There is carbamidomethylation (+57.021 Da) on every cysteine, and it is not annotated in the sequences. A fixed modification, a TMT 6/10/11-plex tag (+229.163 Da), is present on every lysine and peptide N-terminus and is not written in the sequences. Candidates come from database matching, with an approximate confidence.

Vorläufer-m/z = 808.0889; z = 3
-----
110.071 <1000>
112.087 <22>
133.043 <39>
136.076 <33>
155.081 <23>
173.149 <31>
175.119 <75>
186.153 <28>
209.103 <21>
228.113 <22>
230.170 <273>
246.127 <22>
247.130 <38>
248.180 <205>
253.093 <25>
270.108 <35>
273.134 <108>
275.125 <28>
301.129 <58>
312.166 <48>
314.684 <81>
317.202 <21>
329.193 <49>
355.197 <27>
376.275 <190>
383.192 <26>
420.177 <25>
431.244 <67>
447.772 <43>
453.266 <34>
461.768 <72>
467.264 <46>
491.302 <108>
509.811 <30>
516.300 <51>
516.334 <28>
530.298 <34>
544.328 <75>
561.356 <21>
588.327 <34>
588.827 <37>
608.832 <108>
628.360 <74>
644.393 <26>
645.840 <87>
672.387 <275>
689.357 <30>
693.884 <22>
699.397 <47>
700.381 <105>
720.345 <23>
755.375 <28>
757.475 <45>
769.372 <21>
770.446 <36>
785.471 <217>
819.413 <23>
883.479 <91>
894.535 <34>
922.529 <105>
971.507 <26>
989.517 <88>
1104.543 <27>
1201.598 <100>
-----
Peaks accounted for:
ion	m/z
y1 +R	175.12
y6	720.35
y7 +V	819.41
y9 +GI	989.52
b1 +S	317.20
b2 +N	431.24
b3 +I	544.33
b4 +Q	672.39
b5 +I	785.47
b6 +H	922.53
b6^2+	461.77
b7^2+ +H	530.30
y9-H2O	971.51
a3	516.33
a4	644.39
a5	757.48
a6	894.54
int HH-CO	247.13
int HY-CO	273.13
int HH	275.13
int HY	301.13
imm. H	110.07
imm. R-NH3	112.09
imm. C(cam)	133.04
imm. Y	136.08
cleaved tag	230.17
Candidates, best first:
1) SNIQIHHYPNGIVTVNCAR (0.99)
Modified residues: only the fixed ones | Share of listed intensity explained: 58% | Bond coverage: 11 of 18 | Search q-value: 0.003 | Source protein: Transforming growth factor-beta-induced protein ig-h3 (TGFBI, Q15582) | Taxon: Homo sapiens | Observed mass: 2421.245 Da | Termini: one end was not made by the enzyme | Residues the ladder does not order: Y8-N10, G11-I12, T14-A18

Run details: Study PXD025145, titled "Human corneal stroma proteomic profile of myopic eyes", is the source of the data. This one is from Homo sapiens. Sample details: run type: fraction series; material: corneal stroma tissue (surgical lenticule); clinical group: myopia; tmt channels: low myopia (3 pools) and high myopia (3 pools); fraction: fraction 8. The digesting enzyme was trypsin. Setup: Q Exactive, HCD.